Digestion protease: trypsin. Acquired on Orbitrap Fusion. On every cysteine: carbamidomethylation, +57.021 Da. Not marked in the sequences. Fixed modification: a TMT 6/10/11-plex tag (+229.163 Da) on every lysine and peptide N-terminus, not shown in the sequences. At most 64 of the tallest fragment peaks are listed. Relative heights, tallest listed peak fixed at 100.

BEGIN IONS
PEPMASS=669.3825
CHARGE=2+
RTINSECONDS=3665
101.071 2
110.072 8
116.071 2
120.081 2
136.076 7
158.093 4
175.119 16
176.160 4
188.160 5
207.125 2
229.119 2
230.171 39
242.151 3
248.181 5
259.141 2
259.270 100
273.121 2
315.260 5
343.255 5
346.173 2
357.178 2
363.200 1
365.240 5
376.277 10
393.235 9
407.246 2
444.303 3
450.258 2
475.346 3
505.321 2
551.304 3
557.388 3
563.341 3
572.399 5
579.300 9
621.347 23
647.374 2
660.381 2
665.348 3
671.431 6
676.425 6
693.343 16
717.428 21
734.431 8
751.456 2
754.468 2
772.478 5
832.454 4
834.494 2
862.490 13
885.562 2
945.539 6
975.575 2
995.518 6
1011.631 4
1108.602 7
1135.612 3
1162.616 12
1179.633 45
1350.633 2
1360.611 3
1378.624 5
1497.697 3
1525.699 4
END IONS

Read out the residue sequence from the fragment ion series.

A precursor at m/z 669.3825 with charge 2+ means a neutral mass of 1336.750 Da.

Start at 19.018 (water plus a proton) and follow the y series from the C-terminus:
y1 175.119: +156.101 = R
y3 363.200: +188.081 = perhaps G + M, or S + T (order unknown)
y 717.428: +354.228 = an open gap
y 832.454: +115.026 = D
y 945.539: +113.085 = L/I
From the last y ion to the whole peptide (MH+): 392.22 = Y with the terminal +229.16

b ladder as read from the N-terminus, with a proton (1.007) as the base:
b1 393.235: +392.228 = Y with the terminal +229.16
b3 621.347: +228.112 = perhaps D + L/I, or E + V, or M + P (order unknown)
b4 734.431: +113.084 = L/I
b5 862.490: +128.059 = Q
b6 975.575: +113.085 = L/I
What is left from the last b ion to MH+ less water: 344.17 = an open gap

These steps get as far as YLDLQL<gap 188.081>R, leaving the gaps open. Any L could be I.

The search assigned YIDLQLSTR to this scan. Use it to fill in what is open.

ST weighs 188.080, for the gap of 188.081.
Peptide mass: 1336.755 Da (calculated).

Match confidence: near certain
Matched peaks: {"cleaved tag": 230.17, "b(3)": 621.35, "y(6)": 717.43, "y(1)": 175.12, "b(5)": 862.49, "b(1)": 393.24, "b(4)": 734.43, "imm. Y": 136.08, "y(8)": 945.54, "a(1)": 365.24, "y(1)-NH3": 158.09, "y(7)": 832.45, "imm. Q": 101.07, "a(5)": 834.49, "DLQ internal": 357.18, "b(6)": 975.58, "y(2)-NH3": 259.14, "p-H2O^2+": 660.38, "y(3)-NH3": 346.17, "y(3)": 363.20}